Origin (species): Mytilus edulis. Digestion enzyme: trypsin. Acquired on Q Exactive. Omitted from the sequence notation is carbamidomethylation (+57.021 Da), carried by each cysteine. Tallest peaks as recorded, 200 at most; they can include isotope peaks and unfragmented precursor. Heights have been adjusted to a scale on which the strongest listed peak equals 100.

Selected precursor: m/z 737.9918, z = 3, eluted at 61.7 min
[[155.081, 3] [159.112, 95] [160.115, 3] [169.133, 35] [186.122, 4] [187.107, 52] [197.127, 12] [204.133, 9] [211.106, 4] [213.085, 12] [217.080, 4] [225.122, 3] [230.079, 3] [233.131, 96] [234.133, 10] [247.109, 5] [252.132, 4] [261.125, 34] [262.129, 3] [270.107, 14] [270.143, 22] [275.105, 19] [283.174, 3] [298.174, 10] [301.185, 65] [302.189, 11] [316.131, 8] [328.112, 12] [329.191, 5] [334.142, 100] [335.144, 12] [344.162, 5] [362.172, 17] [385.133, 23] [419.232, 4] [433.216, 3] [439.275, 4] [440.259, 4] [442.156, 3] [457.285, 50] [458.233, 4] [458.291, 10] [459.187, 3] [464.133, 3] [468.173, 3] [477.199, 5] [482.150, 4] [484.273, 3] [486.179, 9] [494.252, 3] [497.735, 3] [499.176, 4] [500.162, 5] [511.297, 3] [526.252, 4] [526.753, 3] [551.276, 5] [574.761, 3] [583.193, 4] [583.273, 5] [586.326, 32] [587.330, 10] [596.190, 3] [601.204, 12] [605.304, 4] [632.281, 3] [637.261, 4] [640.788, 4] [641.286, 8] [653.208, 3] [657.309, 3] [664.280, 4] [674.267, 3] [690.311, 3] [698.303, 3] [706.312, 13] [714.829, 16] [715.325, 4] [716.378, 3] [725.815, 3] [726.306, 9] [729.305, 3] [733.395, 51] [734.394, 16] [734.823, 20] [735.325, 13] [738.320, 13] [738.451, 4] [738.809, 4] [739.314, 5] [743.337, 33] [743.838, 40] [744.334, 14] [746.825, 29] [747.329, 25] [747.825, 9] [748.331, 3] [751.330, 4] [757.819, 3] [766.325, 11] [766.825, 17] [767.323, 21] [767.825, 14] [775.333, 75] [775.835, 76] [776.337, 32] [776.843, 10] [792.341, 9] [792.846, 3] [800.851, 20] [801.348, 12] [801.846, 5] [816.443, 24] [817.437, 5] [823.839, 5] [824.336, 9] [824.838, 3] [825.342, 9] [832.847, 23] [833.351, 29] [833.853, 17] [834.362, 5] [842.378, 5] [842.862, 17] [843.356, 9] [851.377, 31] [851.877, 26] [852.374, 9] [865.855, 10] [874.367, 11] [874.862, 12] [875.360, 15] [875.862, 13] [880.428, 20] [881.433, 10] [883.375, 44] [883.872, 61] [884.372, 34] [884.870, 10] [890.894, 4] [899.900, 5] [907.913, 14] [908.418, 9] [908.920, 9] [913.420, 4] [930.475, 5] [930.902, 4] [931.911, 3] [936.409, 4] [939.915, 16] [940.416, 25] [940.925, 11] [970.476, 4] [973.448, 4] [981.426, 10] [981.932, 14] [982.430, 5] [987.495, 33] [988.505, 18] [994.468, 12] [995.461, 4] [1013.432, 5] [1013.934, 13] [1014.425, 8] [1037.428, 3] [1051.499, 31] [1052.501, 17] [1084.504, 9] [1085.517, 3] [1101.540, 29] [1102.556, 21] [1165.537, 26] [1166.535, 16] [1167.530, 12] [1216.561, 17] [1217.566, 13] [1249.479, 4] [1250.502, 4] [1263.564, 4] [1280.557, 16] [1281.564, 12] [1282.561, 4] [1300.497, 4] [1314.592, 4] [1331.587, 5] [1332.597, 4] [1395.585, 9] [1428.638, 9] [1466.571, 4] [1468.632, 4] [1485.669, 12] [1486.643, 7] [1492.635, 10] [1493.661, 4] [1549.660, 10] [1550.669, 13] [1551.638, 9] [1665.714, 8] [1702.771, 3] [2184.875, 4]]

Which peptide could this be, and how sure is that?
SVM[Oxidation]ITDGPDDNGNM[Oxidation]FERPGK
How sure: secure, 99%

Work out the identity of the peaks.
334.142 is b3 | 233.131 is int M[Oxidation]I-CO | 159.112 is a2 | 775.835 is y14++ isotope | 775.333 is y14++ | 301.185 is y3 | 883.872 is y16++ isotope | 187.107 is b2 | 733.395 is y6 | 457.285 is y4 | 883.375 is y16++ | 743.838 is y14-CH4SO++ isotope | 884.372 is y16++ 2nd isotope | 261.125 is int M[Oxidation]I | 743.337 is y14-CH4SO++ | 987.495 is y9-CH4SO | 586.326 is y5 | 776.337 is y14++ 2nd isotope | 1051.499 is y9 | 851.377 is y16-CH4SO++ | 833.351 is y15++ isotope | 746.825 is y13++ | 1101.540 is y10-CH4SO | 851.877 is y16-CH4SO++ isotope | 1165.537 is y10 | 940.416 is y17++ isotope | 747.329 is y13++ isotope | 385.133 is int DGPD | 832.847 is y15++ | 270.143 is b3-CH4SO | 767.323 is y14-NH3++ isotope | 800.851 is y15-CH4SO++ | 880.428 is y7 | 988.505 is y9-CH4SO isotope | 1052.501 is y9 isotope | 1216.561 is y11-CH4SO | 833.853 is y15++ 2nd isotope | 362.172 is int M[Oxidation]IT | 766.825 is y14-NH3++ | 1166.535 is y10 isotope | 734.394 is y6 isotope | 939.915 is y17++ | 1280.557 is y11 | 714.829 is y13-CH4SO++ | 875.360 is y16-H2O++ 2nd isotope | 767.825 is y14-NH3++ 2nd isotope | 270.107 is int DGP | 981.932 is y18-CH4SO++ isotope | 744.334 is y14-CH4SO++ 2nd isotope | 907.913 is y17-CH4SO++ | 1217.566 is y11-CH4SO isotope | 1550.669 is y14 isotope | 875.862 is y16-H2O++ 3rd isotope | 994.468 is y8 | 213.085 is int PD | 801.348 is y15-CH4SO++ isotope | 335.144 is b3 isotope | 874.862 is y16-H2O++ isotope | 1167.530 is y10 2nd isotope | 1281.564 is y11 isotope | 328.112 is int PDD | 1485.669 is y14-CH4SO | 766.325 is y14-H2O++ | 940.925 is y17++ 2nd isotope | 302.189 is y3 isotope | 874.367 is y16-H2O++ | 587.330 is y5 isotope | 234.133 is int M[Oxidation]I-CO isotope | 1549.660 is y14 | 458.291 is y4 isotope | 881.433 is y7 isotope | 884.870 is y16++ 3rd isotope | 776.843 is y14++ 3rd isotope | 981.426 is y18-CH4SO++ | 1492.635 is y13 | 908.418 is y17-CH4SO++ isotope | 852.374 is y16-CH4SO++ 2nd isotope | 747.825 is y13++ 2nd isotope | 824.336 is y15-NH3++ | 204.133 is y2 | 908.920 is y17-CH4SO++ 2nd isotope | 1395.585 is y12 | 1428.638 is y13-CH4SO | 316.131 is b3-H2O | 247.109 is int VM[Oxidation] | 801.846 is y15-CH4SO++ 2nd isotope | 982.430 is y18-CH4SO++ 2nd isotope | 583.273 is y10++ | 1013.432 is y18++ | 551.276 is y10-CH4SO++ | 344.162 is int M[Oxidation]IT-H2O | 477.199 is int M[Oxidation]ITD | 823.839 is y15-H2O++ | 930.475 is y8-CH4SO | 1331.587 is y12-CH4SO | 834.362 is y15++ 3rd isotope | 640.788 is y11++ | 186.122 is y2-H2O | 499.176 is int PDDNG | 930.902 is y17-H2O++ | 1332.597 is y12-CH4SO isotope | 1282.561 is y11 2nd isotope | 715.325 is y13-CH4SO++ isotope | 217.080 is int TD | 439.275 is y4-H2O | 526.252 is y9++ | 440.259 is y4-NH3 | 442.156 is int PDDN | 160.115 is a2 isotope | 526.753 is y9++ isotope | 497.735 is y8++ | 155.081 is int GP | 494.252 is y9-CH4SO++ | 574.761 is y10-NH3++ | 748.331 is y13++ 3rd isotope | 484.273 is b5-CH4SO | 433.216 is int FER | 262.129 is int M[Oxidation]I isotope | 698.303 is y12++ | 824.838 is y15-NH3++ isotope | 283.174 is y3-H2O

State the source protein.
CYC1 (MEDL_29731, A0A8S3S9P6), residues 131 to 150.